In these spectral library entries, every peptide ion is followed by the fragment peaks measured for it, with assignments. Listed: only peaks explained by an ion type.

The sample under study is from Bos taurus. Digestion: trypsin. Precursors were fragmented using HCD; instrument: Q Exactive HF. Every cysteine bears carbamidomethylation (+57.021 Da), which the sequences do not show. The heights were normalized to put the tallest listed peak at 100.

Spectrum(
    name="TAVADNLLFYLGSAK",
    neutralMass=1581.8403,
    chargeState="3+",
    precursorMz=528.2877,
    mz=np.array([785.420, 638.350, 475.291, 362.202, 218.150, 173.092, 147.113, 145.097]),
    intensity=np.array([100.0, 35.8, 49.5, 76.0, 63.8, 30.2, 49.2, 40.0]),
    label=["y7", "y6", "y5", "y4", "y2", "b2", "y1", "a2"]
)
Reliability: 99%

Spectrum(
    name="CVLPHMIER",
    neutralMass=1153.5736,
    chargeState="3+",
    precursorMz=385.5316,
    mz=np.array([782.397, 685.346, 548.286, 452.229, 417.246, 391.704, 343.177, 260.106, 235.117, 232.112, 175.119]),
    intensity=np.array([20.3, 28.4, 100.0, 16.9, 36.0, 28.3, 38.9, 24.5, 29.8, 83.7, 89.1]),
    label=["y6", "y5", "y4", "b4-H2O", "y3", "y6++", "y5++", "b2", "internal-PH", "a2", "y1"]
)
Reliability: 99%

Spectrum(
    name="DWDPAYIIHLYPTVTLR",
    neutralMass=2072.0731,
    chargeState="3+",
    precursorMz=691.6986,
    mz=np.array([1212.709, 1099.623, 962.561, 849.482, 828.967, 695.387, 686.419, 558.324, 445.245, 417.144, 364.236, 332.161, 302.112, 284.101, 274.120, 175.118, 159.092]),
    intensity=np.array([21.2, 45.5, 37.2, 41.1, 14.3, 12.7, 29.3, 18.2, 23.7, 16.9, 19.9, 30.6, 50.0, 21.7, 100.0, 19.5, 29.2]),
    label=["y10", "y9", "y8", "y7", "y14++", "internal-PAYIIH", "y6", "internal-PAYII", "internal-PAYI", "b3", "internal-IIH", "internal-PAY", "b2", "b2-H2O", "a2", "y1", "imm(W)"]
)
Reliability: 99%